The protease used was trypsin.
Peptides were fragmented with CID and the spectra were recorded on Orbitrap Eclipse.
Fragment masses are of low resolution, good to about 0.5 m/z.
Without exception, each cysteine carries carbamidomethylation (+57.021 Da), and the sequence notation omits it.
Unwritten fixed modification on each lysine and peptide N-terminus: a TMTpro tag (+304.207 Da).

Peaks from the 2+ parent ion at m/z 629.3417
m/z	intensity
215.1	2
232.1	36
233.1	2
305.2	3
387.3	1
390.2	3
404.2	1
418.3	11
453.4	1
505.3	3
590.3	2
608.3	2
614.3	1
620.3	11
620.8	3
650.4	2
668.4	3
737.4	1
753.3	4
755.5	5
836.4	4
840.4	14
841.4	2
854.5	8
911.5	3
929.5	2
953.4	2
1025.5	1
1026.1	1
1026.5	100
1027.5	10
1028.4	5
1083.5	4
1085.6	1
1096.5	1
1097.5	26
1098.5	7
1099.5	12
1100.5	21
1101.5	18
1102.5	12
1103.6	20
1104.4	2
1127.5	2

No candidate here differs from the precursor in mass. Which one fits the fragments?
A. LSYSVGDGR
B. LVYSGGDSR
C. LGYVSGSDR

A
Looking at matched b and y ions, we get 13 for A, 3 for B and 5 for C.

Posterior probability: 0.99
Peak identities: b7 1026.5, y2 232.1, y8 840.4, parent-H2O^2 620.3, b1 418.3, b7 13C 1027.5, b5 854.5, b4 755.5, y7 753.3, b5-H2O 836.4, b8 1083.5, b2 505.3, b3 668.4, a1 390.2, b6 911.5, y6 590.3, y2-NH3 215.1, y8 13C 841.4, b3-H2O 650.4, b4-H2O 737.4